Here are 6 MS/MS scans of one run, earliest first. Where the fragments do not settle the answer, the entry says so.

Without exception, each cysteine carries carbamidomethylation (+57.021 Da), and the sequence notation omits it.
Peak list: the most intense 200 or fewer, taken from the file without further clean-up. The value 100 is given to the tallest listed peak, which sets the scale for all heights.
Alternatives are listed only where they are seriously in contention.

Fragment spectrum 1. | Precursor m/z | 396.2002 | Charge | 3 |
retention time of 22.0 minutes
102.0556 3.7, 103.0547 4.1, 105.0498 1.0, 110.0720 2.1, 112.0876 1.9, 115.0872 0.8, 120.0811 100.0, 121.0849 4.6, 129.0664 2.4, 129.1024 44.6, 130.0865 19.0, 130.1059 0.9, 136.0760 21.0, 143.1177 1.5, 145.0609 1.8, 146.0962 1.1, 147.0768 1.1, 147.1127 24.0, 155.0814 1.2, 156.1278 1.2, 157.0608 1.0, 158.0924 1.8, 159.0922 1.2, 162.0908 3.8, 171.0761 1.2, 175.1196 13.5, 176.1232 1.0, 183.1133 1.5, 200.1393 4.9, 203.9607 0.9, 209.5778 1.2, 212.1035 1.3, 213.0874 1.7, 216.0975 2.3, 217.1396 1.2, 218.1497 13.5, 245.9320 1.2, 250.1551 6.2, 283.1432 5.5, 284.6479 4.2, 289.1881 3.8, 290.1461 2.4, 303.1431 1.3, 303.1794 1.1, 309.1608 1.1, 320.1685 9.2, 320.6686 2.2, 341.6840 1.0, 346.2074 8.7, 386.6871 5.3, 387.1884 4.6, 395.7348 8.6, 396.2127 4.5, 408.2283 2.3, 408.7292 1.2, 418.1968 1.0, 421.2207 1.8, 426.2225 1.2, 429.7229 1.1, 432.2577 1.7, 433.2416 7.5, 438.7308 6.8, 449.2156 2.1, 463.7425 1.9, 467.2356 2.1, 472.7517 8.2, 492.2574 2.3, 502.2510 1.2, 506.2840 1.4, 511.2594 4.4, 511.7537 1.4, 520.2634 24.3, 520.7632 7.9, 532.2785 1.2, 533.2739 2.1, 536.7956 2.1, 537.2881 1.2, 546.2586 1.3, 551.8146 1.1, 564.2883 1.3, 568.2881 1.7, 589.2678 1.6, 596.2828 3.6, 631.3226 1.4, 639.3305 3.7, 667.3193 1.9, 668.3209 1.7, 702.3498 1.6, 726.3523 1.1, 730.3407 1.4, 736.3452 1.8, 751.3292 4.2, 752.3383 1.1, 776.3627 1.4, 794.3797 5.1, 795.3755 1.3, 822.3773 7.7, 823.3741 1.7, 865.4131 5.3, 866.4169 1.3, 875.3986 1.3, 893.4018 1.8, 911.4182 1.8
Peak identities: {"147.1127": "y1 +K", "218.1497": "y2 +A", "289.1881": "y3 +A", "346.2074": "y4 +G", "433.2416": "y5 +S", "438.7308": "y9²⁺", "467.2356": "b3 +FYR", "596.2828": "b4 +E", "667.3193": "b5 +A", "129.1024": "y1-H2O", "130.0865": "y1-NH3", "200.1393": "y2-H2O", "702.3498": "y8-H2O", "429.7229": "y9-H2O²⁺", "511.2594": "y10-H2O²⁺", "511.7537": "y10-NH3²⁺", "736.3452": "b6-H2O", "283.1432": "a2", "568.2881": "a4", "129.0664": "GA internal", "145.0609": "SG internal", "216.0975": "SGA internal", "449.2156": "YRE internal", "102.0556": "Imm-E", "112.0876": "Imm-R-NH3", "120.0811": "Imm-F", "136.0760": "Imm-Y", "121.0849": "Imm-F+i", "130.1059": "y1-H2O+i", "668.3209": "b5+i"}
Rank 1: FYREASSGAAK 0.99
Neutral mass: 1185.579 Da

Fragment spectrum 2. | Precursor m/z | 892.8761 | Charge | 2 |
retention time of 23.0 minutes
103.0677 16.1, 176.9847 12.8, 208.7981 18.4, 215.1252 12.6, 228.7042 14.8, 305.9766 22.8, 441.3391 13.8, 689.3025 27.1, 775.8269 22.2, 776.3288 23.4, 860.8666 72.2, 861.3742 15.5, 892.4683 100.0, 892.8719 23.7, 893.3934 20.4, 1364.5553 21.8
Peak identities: {"689.3025": "y6", "776.3288": "y7 +S", "1364.5553": "y12", "775.8269": "y14²⁺ +SV", "892.8719": "parent²⁺"}
Rank 1: SM[Oxidation]SVDETDKSPCEAGR 0.90
Neutral mass: 1783.738 Da

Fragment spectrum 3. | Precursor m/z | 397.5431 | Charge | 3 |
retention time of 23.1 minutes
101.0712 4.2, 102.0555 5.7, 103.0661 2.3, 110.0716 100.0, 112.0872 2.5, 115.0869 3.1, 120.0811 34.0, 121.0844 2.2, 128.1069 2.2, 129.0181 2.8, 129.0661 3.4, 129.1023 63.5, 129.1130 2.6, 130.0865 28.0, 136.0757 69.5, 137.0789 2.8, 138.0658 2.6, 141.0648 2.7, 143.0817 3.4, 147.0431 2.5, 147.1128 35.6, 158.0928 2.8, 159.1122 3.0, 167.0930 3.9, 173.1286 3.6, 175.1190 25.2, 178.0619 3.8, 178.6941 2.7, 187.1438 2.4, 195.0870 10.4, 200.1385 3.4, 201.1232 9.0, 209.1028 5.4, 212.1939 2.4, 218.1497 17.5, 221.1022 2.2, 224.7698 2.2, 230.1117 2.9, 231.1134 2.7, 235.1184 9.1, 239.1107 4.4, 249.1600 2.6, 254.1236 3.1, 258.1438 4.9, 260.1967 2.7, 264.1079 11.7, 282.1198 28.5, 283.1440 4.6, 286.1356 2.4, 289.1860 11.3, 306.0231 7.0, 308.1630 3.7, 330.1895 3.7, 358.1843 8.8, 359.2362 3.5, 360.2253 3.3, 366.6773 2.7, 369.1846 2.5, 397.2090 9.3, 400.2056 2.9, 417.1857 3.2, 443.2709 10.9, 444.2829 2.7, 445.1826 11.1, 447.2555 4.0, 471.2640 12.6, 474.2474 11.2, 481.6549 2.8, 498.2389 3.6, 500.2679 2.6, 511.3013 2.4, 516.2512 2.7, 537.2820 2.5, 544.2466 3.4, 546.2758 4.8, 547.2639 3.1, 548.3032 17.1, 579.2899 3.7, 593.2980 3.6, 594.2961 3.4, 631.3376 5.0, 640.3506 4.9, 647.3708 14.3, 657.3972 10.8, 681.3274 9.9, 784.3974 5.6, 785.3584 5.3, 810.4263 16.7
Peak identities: {"147.1128": "y1 +K", "218.1497": "y2 +A", "289.1860": "y3 +A", "360.2253": "y4 +A", "447.2555": "y5 +S", "548.3032": "y6 +T", "647.3708": "y7 +V", "810.4263": "y8 +Y", "474.2474": "y9²⁺ +H", "546.2758": "y11²⁺ +SG", "544.2466": "b5", "129.1023": "y1-H2O", "130.0865": "y1-NH3", "200.1385": "y2-H2O", "201.1232": "y2-NH3", "159.1122": "a2", "115.0869": "AA-CO internal", "143.0817": "AA internal", "167.0930": "GH-CO internal", "195.0870": "GH internal", "230.1117": "SAA internal", "264.1079": "SGH-H2O internal", "282.1198": "SGH internal", "445.1826": "SGHY internal", "110.0716": "Imm-H", "136.0757": "Imm-Y", "137.0789": "Imm-Y+i"}
Rank 1: VSGHYVTSAAAK 0.99
Neutral mass: 1189.607 Da

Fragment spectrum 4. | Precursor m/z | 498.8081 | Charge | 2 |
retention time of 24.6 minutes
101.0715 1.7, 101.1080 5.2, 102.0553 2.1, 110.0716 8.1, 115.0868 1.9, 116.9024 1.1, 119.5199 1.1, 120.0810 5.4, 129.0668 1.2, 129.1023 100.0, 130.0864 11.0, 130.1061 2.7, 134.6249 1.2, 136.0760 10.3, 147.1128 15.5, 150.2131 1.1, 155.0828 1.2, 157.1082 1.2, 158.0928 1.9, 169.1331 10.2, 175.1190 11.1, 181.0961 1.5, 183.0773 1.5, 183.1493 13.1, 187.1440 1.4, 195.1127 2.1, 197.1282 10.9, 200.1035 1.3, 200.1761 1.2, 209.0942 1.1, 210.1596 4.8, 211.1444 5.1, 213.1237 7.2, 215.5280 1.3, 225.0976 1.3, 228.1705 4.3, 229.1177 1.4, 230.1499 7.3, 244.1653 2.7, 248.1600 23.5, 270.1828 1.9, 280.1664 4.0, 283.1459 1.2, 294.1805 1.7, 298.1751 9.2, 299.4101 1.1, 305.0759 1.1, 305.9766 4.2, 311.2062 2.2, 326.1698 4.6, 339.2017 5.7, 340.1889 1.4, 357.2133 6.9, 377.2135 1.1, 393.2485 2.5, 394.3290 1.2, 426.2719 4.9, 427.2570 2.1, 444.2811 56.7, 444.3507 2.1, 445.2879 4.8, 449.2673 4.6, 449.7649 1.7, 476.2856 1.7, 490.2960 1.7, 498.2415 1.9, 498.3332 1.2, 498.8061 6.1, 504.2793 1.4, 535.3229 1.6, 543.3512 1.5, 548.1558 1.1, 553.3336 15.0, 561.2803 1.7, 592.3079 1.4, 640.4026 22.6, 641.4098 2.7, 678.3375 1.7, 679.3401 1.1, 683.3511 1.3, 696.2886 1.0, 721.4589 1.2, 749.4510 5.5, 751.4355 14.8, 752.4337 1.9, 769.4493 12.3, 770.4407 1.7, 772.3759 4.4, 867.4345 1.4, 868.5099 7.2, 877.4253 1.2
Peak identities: {"147.1128": "y1 +K", "248.1600": "y2 +T", "444.2811": "y4 +PV", "543.3512": "y5 +V", "640.4026": "y6 +P", "769.4493": "y7 +E", "868.5099": "y8 +V", "228.1705": "b2 +KV", "357.2133": "b3 +E", "553.3336": "b5 +PV", "749.4510": "b7 +PV", "129.1023": "y1-H2O", "130.0864": "y1-NH3", "230.1499": "y2-H2O", "426.2719": "y4-H2O", "427.2570": "y4-NH3", "751.4355": "y7-H2O", "210.1596": "b2-H2O", "211.1444": "b2-NH3", "339.2017": "b3-H2O", "340.1889": "b3-NH3", "535.3229": "b5-H2O", "101.1080": "a1", "200.1761": "a2", "721.4589": "a7", "490.2960": "parent-NH3²⁺", "498.8061": "parent²⁺", "169.1331": "PV-CO internal", "197.1282": "PV internal", "229.1177": "VE internal", "280.1664": "PVT-H2O internal", "294.1805": "PVP internal", "298.1751": "PVT internal", "326.1698": "VEP internal", "393.2485": "PVPV internal", "102.0553": "Imm-E", "130.1061": "y1-H2O+i", "445.2879": "y4+i", "641.4098": "y6+i", "752.4337": "y7-H2O+i"}
Rank 1: KVEPVPVTK 0.99
Neutral mass: 995.602 Da

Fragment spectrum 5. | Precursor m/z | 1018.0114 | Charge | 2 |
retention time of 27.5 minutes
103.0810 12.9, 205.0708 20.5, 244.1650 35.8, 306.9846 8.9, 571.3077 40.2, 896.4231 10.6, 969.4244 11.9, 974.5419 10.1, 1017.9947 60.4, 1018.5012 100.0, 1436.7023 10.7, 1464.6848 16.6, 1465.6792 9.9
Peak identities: {"244.1650": "y2 +PK", "571.3077": "y5 +PTE", "969.4244": "b8", "1464.6848": "b13", "896.4231": "b16²⁺ +PTE", "1436.7023": "a13", "1017.9947": "parent²⁺", "1018.5012": "parent²⁺+i", "1465.6792": "b13+i"}
Rank 1: TQHETTRDPSTPLPTEPK 0.60
Neutral mass: 2034.008 Da

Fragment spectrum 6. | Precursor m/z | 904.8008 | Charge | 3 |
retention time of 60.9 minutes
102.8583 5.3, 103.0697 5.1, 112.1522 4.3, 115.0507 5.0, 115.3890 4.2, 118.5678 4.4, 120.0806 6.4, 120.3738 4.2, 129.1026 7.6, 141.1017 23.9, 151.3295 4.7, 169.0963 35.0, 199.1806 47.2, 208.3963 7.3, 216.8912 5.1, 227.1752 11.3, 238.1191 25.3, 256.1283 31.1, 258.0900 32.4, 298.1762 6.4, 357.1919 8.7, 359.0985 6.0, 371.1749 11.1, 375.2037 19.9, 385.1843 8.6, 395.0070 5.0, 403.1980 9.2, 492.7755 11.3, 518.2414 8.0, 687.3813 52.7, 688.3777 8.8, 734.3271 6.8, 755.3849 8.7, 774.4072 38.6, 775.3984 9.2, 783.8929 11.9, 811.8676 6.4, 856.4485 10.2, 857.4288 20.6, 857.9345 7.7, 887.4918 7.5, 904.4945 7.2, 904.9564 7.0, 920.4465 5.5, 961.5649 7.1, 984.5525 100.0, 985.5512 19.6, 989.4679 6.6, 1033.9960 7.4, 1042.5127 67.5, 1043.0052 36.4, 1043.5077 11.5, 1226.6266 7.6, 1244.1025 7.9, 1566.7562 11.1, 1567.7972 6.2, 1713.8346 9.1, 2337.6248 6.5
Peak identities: {"687.3813": "y6", "774.4072": "y7 +S", "887.4918": "y8 +L", "984.5525": "y9 +P", "492.7755": "y9²⁺", "755.3849": "y14²⁺", "783.8929": "y15²⁺ +G", "1713.8346": "y16 +F", "857.4288": "y16²⁺", "1042.5127": "y19²⁺ +PCI", "227.1752": "b2 +LL", "129.1026": "y1-H2O", "1033.9960": "y19-NH3²⁺", "199.1806": "a2", "141.1017": "PA-CO internal", "169.0963": "PA internal", "238.1191": "PAS-H2O internal", "256.1283": "PAS internal", "258.0900": "PC internal", "298.1762": "PLS internal", "371.1749": "PCI internal", "403.1980": "PASF internal", "518.2414": "FPCI internal", "120.0806": "Imm-F", "857.9345": "y16²⁺+i", "985.5512": "y9+i", "1043.0052": "y19²⁺+i", "1043.5077": "y19²⁺+2i"}
Rank 1: LLPASFPCIFGPGENQPLSPEASRK 0.90
Neutral mass: 2711.381 Da

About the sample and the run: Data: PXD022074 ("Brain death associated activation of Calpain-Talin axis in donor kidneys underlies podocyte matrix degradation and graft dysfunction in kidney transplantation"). The sample was sourced from Homo sapiens. Sample conditions: run type: fraction series; material: kidney cortex biopsy, pooled; fraction: gel slice 06. The peptides come from proteins digested with trypsin. Run on Q Exactive HF.